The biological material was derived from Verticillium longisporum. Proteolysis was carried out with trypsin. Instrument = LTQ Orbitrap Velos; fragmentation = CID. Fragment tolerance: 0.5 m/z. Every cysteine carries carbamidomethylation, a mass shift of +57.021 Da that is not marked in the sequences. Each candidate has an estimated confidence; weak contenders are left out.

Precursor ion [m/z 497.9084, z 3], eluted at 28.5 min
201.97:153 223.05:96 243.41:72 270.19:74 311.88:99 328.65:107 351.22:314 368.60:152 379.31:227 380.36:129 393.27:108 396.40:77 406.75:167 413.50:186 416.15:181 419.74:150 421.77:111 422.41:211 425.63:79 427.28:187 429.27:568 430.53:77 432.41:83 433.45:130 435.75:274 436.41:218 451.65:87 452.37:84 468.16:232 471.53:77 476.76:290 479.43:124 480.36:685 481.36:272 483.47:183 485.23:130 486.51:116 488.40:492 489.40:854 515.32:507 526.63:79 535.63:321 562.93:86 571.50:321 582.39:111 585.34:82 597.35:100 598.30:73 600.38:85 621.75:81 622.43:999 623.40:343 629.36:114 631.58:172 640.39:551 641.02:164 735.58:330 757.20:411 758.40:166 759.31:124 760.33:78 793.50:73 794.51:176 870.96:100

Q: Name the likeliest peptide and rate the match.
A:
1. TENAVNQLEAAGM[Oxidation]K (99%)

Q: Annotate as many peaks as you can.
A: y(6)++ = 311.88 | y(3) = 351.22 | y(7)++ = 368.60 | b(7)++ = 379.31 | b(4) = 416.15 | y(4) = 422.41 | y(8)++ = 432.41 | b(8)++ = 435.75 | y(9)++ = 489.40 | b(5) = 515.32 | b(10)++ = 535.63 | b(11)++ = 571.50 | y(6) = 622.43 | y(6) iso1 = 623.40 | b(6) = 629.36 | y(12)++ = 631.58 | y(7) = 735.58